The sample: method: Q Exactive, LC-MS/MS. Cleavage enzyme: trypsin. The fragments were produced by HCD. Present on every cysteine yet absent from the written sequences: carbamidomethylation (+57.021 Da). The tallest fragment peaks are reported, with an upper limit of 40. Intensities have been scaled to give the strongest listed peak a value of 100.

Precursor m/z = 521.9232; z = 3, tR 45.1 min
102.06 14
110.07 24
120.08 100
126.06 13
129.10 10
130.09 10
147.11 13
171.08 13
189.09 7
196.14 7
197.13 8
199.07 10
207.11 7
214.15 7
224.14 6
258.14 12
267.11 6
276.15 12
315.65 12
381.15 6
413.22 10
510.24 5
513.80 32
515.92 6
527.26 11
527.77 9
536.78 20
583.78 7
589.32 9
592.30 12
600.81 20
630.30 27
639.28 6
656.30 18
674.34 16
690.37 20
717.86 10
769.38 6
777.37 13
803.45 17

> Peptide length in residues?
Its length is 12 residues.

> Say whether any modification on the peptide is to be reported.
No modifications to list.

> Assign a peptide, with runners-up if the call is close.
ESFQRFLENHEK
Confidence: 99%

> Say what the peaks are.
a1 at 102.06 | Imm-H at 110.07 | Imm-F at 120.08 | y1-H2O at 129.10 | y1-NH3 at 130.09 | y1 at 147.11 | a2 at 189.09 | b2-H2O at 199.07 | y3 2+ at 207.11 | y2-H2O at 258.14 | HE internal at 267.11 | y2 at 276.15 | b5-H2O 2+ at 315.65 | ENH internal at 381.15 | y3 at 413.22 | y4-NH3 at 510.24 | precursor-H2O 3+ at 515.92 | y4 at 527.26 | y8 2+ at 536.78 | y9-NH3 2+ at 592.30 | y9 2+ at 600.81 | b5-H2O at 630.30 | y5-NH3 at 639.28 | y5 at 656.30 | y10 2+ at 674.34 | y11 2+ at 717.86 | y6 at 769.38 | b6-H2O at 777.37

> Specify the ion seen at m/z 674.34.
m/z 674.34 is identified as y10 2+, representing the last 10 residues (FQRFLENHEK), charge 2+.

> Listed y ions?
y1, y2, y3, y4, y5, y6, y8, y9, y10 and y11.

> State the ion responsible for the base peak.
The ion observed at m/z 120.08 is Imm-F. It represents the immonium ion of phenylalanine.